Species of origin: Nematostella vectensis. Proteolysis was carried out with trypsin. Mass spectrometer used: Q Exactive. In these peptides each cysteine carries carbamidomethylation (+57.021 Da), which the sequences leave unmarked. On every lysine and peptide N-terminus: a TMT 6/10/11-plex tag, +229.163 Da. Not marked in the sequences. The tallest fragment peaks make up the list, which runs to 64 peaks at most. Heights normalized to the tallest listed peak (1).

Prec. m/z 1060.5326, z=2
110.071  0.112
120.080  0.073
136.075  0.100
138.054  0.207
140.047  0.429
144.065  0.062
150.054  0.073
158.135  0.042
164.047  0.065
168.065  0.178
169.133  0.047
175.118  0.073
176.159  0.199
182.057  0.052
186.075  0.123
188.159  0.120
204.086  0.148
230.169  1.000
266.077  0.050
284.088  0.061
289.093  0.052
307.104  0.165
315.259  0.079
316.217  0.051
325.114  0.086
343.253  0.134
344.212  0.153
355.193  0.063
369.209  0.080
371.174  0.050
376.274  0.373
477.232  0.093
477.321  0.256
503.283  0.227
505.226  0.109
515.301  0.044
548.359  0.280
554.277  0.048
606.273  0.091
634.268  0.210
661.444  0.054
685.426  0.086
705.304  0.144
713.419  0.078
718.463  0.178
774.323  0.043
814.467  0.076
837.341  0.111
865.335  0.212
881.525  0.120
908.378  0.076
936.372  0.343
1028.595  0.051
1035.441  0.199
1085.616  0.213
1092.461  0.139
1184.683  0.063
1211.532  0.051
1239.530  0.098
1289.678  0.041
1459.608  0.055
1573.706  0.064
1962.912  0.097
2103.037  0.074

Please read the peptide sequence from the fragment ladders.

The precursor sits at m/z 1060.5326 with charge 2+, so the neutral mass is 2119.051 Da.

Stepping through the y ions from the C-terminus, beginning from water plus a proton (19.018):
y1 376.274: +357.256 = K(+229.16)
y2 477.321: +101.047 = T
y3 548.359: +71.038 = A
y4 661.444: +113.085 = L/I
y5 718.463: +57.019 = G
y6 881.525: +163.062 = Y
y7 1028.595: +147.070 = F
y8 1085.616: +57.021 = G
y9 1184.683: +99.067 = V
From the end of the y ladder to the whole peptide (MH+): 935.37 = an unresolved gap

b series, reading in from the N-terminus, initial value a proton (1.007):
b2 505.226: +504.219 = possibly C(+57.02) + D, after taking off the terminal +229.16
b3 634.268: +129.042 = E
b4 705.304: +71.036 = A
b5 865.335: +160.031 = C(+57.02)
b6 936.372: +71.037 = A
b7 1035.441: +99.069 = V
b8 1092.461: +57.020 = G
b9 1239.530: +147.069 = F
b11 1459.608: +220.078 = possibly G + Y

Together the steps give <gap 504.219>EACAVGFYGLATK, with each open stretch written as its mass. Any L could be I.

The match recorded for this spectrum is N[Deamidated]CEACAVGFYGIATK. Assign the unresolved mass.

Gap 504.219 -> [TMT6plex]-N[Deamidated]C[Carbamidomethyl] (504.221)
Peptide mass: 2119.048 Da (calculated).

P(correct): 95%
Ions assigned: 376.274 is y1+ | 477.321 is y2+ | 548.359 is y3+ | 661.444 is y4+ | 718.463 is y5+ | 881.525 is y6+ | 1028.595 is y7+ | 1085.616 is y8+ | 1184.683 is y9+ | 505.226 is b2+ | 634.268 is b3+ | 705.304 is b4+ | 865.335 is b5+ | 936.372 is b6+ | 1035.441 is b7+ | 1092.461 is b8+ | 1239.530 is b9+ | 1459.608 is b11+ | 477.232 is a2+ | 606.273 is a3+ | 837.341 is a5+ | 908.378 is a6+ | 1211.532 is a9+ | 120.080 is immonium F | 136.075 is immonium Y | 230.169 is tag ion